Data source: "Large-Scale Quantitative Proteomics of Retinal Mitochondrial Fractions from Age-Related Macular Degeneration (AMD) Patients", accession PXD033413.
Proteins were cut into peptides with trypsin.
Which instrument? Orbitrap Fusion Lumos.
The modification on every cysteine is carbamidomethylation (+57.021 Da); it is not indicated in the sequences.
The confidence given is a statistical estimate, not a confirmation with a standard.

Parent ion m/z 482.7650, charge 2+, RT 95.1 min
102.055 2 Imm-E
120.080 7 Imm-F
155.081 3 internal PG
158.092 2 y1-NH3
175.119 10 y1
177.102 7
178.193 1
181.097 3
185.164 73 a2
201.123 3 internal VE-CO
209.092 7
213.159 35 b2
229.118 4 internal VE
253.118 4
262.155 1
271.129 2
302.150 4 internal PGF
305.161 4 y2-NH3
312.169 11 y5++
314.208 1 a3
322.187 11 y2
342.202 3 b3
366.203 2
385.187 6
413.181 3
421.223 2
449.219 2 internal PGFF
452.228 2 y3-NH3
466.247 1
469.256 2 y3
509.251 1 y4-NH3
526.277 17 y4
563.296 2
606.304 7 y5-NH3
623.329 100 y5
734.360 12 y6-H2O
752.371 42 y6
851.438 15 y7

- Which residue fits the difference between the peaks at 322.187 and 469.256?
  The gap amounts to 147.069; the matching residue is phenylalanine (F) at residue mass 147.068.

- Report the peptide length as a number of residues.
  Number of residues: 8.

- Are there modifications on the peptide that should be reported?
  No, none.

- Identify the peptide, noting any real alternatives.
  {"IVEPGFFR": "99%"}

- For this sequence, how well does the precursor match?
  That is an error of -2.4 ppm, since the calculated m/z is 482.7662.

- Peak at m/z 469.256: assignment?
  It is y3 at m/z 469.256: the last 3 residues (FFR), charge 1+.